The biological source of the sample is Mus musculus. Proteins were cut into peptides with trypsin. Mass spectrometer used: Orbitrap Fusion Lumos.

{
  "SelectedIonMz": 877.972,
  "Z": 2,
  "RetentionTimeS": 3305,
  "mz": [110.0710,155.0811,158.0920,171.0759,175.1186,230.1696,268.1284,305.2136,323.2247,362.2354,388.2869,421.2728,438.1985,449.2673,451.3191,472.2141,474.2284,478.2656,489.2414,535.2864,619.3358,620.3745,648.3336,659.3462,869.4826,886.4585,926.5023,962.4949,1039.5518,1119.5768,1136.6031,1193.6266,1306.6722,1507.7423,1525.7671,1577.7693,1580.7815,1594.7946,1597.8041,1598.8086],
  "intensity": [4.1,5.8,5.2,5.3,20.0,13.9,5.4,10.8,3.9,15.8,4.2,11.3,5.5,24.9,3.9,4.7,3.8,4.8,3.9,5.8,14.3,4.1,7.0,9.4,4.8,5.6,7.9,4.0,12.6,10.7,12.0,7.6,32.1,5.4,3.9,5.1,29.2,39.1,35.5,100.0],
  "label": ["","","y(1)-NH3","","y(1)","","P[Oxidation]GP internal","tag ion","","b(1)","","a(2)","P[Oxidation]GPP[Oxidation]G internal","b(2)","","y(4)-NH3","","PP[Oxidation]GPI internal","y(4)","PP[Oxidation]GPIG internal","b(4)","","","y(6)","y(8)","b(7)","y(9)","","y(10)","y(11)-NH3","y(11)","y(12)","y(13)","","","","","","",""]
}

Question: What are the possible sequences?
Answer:
* [TMTpro]-GSP[Oxidation]GPP[Oxidation]GPIGLQGER (90%)

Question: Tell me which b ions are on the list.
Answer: b1, b2, b4 and b7.